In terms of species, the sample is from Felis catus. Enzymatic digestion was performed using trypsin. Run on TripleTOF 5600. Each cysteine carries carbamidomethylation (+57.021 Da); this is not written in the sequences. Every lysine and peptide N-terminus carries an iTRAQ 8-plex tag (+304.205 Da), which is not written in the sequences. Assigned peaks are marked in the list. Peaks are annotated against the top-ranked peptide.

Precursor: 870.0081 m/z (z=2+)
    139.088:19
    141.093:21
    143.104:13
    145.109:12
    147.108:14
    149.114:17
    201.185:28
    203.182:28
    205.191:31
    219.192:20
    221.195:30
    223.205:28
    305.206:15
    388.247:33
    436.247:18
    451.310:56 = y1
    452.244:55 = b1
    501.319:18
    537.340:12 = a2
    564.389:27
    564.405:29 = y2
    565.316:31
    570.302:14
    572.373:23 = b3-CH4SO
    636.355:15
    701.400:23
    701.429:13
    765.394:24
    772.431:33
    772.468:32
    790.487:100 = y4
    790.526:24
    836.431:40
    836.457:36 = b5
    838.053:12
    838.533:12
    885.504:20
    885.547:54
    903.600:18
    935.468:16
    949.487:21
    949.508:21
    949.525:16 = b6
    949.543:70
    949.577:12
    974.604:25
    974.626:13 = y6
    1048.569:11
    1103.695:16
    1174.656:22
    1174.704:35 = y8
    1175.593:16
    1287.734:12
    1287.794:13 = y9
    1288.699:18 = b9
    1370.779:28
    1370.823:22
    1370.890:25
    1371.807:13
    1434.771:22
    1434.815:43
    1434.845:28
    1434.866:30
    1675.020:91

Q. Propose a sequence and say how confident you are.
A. M[Oxidation]IAEALPELK (very high, 99%)

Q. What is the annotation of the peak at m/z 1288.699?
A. Identity of m/z 1288.699: b9 - the first 9 residues (MIAEALPEL), charge 1+.

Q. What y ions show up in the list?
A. y1, y2, y4, y6, y8 and y9.